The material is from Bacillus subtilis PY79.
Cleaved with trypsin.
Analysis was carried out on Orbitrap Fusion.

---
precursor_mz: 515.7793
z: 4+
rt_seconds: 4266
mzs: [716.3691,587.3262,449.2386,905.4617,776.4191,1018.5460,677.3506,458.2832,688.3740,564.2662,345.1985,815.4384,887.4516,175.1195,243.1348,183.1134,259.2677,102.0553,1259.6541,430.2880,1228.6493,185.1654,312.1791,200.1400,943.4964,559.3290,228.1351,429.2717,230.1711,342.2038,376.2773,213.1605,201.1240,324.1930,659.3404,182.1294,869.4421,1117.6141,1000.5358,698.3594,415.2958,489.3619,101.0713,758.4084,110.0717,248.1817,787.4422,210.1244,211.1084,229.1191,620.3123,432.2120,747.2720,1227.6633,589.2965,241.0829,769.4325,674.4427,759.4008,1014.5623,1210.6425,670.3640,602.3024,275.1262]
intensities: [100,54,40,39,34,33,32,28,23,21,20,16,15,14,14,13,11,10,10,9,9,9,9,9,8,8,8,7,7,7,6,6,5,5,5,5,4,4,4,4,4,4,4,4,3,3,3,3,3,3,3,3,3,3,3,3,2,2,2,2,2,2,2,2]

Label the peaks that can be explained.
y_1 +R = 175.1195; y_2 +H = 312.1791; y_3 +H = 449.2386; y_4 +D = 564.2662; y_5 +I = 677.3506; y_6 +V = 776.4191; y_7 +E = 905.4617; y_8 +L = 1018.5460; y_9 +V = 1117.6141; b_1 +(+229.16)-D = 345.1985; b_2 +I = 458.2832; b_3 +E = 587.3262; b_4 +E = 716.3691; b_5 +V = 815.4384; b_6 +Q = 943.4964; y_3-NH3 = 432.2120; y_5-H2O = 659.3404; y_6-H2O = 758.4084; y_7-H2O = 887.4516; y_8-H2O = 1000.5358; y_10-H2O = 1227.6633; y_10-NH3 = 1228.6493; b_4-H2O = 698.3594; a_2 = 430.2880; a_3 = 559.3290; a_4 = 688.3740; a_5 = 787.4422; internal-VL-CO = 185.1654; internal-VQ-CO = 200.1400; internal-EV-CO = 201.1240; internal-EV-H2O = 211.1084; internal-VL = 213.1605; internal-VQ = 228.1351; internal-EV = 229.1191; internal-IE = 243.1348; internal-HH = 275.1262; internal-VLE-H2O = 324.1930; internal-VLE = 342.2038; imm(Q) = 101.0713; imm(E) = 102.0553; imm(H) = 110.0717; cleaved tag = 230.1711

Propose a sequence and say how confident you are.
(+229.16)-DIEEVQVLEVIDHHR
Conf.: 99%

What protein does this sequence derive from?
Manganese-dependent inorganic pyrophosphatase (ppaC, P37487), residues 85 to 99.

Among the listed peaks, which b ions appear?
b1, b2, b3, b4, b5 and b6.

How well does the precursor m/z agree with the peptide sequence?
By calculation the m/z is 515.7798, which means an error of -1.0 ppm.

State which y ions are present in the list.
y1, y2, y3, y4, y5, y6, y7, y8 and y9.